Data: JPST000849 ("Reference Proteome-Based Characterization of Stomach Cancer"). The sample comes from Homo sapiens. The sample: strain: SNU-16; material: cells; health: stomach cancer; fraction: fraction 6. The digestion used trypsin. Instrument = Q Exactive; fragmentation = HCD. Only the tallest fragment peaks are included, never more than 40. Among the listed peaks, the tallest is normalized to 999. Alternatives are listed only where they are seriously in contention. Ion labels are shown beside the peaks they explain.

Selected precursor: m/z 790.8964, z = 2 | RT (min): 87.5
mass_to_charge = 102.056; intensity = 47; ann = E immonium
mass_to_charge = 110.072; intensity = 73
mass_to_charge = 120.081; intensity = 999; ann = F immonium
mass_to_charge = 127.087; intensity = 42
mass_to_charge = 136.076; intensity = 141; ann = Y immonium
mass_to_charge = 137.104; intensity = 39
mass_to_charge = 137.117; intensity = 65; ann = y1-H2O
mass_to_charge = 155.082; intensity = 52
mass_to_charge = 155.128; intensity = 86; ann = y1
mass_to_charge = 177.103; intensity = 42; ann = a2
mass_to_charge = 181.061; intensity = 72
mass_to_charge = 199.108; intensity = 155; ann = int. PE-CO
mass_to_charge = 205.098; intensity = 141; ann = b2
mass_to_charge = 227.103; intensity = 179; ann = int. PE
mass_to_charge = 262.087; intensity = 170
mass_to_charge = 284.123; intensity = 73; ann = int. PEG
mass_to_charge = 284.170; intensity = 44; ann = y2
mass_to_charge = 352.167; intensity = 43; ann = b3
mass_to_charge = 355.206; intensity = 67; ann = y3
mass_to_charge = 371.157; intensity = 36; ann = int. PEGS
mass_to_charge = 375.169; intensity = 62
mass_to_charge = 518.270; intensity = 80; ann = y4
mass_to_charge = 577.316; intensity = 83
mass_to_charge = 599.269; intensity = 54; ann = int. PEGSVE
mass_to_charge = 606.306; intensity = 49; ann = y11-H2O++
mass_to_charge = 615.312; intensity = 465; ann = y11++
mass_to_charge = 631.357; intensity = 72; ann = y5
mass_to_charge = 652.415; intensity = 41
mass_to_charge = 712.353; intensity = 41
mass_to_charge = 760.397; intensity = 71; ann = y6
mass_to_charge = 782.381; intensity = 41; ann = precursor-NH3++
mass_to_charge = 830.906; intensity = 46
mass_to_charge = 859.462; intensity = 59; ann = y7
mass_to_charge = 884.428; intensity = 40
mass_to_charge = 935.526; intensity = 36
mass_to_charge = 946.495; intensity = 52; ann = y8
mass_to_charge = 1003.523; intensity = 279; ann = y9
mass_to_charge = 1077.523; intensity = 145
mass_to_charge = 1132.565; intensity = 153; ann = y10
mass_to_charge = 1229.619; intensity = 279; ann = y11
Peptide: FGFPEGSVELYAEK[Label:13C(6)15N(2)]
Match probability: 90%
Modifications: a heavy SILAC label on K14
Matched intensity: 80%
From protein: Small ribosomal subunit protein uS3 (RPS3, P23396)
Location: 77-90
Taxon: Homo sapiens
Measured neutral mass: 1579.778 Da
Residues whose order the peaks leave open: F1-G2